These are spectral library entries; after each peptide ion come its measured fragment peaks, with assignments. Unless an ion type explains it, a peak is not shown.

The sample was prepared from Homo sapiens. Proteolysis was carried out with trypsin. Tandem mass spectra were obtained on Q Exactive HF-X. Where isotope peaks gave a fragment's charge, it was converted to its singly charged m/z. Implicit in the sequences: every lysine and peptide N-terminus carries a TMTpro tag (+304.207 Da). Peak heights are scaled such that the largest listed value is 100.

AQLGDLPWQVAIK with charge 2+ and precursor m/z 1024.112
159.0917 = 2 imm. W
228.1345 = 2 int QV
256.1445 = 9 int PW-CO
284.1395 = 14 int PW
286.1398 = 2 int LGD
299.1713 = 3 int QLG
305.2144 = 17 cleaved tag
315.1453 = 2 int WQ
348.2567 = 10 a1
376.2519 = 35 b1
412.1980 = 32 int PWQ
451.3208 = 61 y1
476.3158 = 6 a2
504.3111 = 39 b2
511.2675 = 9 int PWQV
525.2823 = 2 int LPWQ
564.4052 = 29 y2
582.3044 = 11 int PWQVA
589.4005 = 7 a3
617.3956 = 20 b3
635.4424 = 40 y3
674.4166 = 9 b4
695.3880 = 6 int PWQVAI
734.5109 = 18 y4
772.4175 = 3 b5-NH3
789.4440 = 100 b5
845.5424 = 5 y5-NH3
862.5699 = 8 y5
874.5333 = 9 a6
885.5029 = 2 b6-NH3
902.5281 = 61 b6
999.5811 = 4 b7
1048.6481 = 3 y6
1128.6788 = 1 y7-NH3
1145.7020 = 25 y7
1157.6686 = 4 a8
1185.6611 = 8 b8
1258.7858 = 7 y8
1285.7227 = 2 a9
1313.7191 = 10 b9
1373.8137 = 1 y9
1412.7885 = 7 b10
1430.8354 = 2 y10
1483.8253 = 5 b11
1596.9084 = 2 b12
2047.2240 = 9 p
Estimated confidence: confident, 99%

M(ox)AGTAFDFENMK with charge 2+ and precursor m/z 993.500
120.0810 = 11 imm. F
305.2143 = 56 cleaved tag
451.3205 = 100 y1
452.2498 = 15 b1
459.2886 = 9 b2-CH4SO
516.3118 = 8 b3-CH4SO
523.2878 = 6 b2
582.3618 = 21 y2
617.3592 = 11 b4-CH4SO
681.3575 = 7 b4
688.3955 = 17 b5-CH4SO
696.4044 = 26 y3
752.3933 = 6 b5
825.4468 = 13 y4
835.4655 = 11 b6-CH4SO
950.4922 = 37 b7-CH4SO
972.5157 = 27 y5
1014.4882 = 8 b7
1087.5392 = 11 y6
1097.5586 = 9 b8-CH4SO
1226.6031 = 13 b9-CH4SO
1234.6125 = 11 y7
1305.6475 = 13 y8
1340.6492 = 16 b10-CH4SO
1463.7177 = 7 y10
Estimated confidence: confident, 99%

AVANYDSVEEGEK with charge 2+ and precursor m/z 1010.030
136.0761 = 3 imm. Y
305.2146 = 42 cleaved tag
348.2567 = 30 a1
376.2520 = 100 b1
447.3250 = 11 a2
451.3206 = 63 y1
475.3207 = 62 b2
546.3578 = 37 b3
580.3637 = 10 y2
632.4074 = 4 a4
637.3854 = 42 y3
660.4023 = 40 b4
748.4177 = 5 y4-H2O
766.4282 = 28 y4
795.4689 = 11 a5
823.4631 = 15 b5
877.4610 = 8 y5-H2O
895.4708 = 36 y5
938.4916 = 46 b6
994.5380 = 5 y6
1007.5121 = 8 b7-H2O
1025.5256 = 26 b7
1081.5734 = 33 y7
1096.5999 = 8 a8
1124.5924 = 15 b8
1196.6017 = 17 y8
1253.6310 = 23 b9
1359.6562 = 16 y9
1382.6819 = 14 b10
1473.7046 = 9 y10
1544.7443 = 15 y11
Estimated confidence: confident, 99%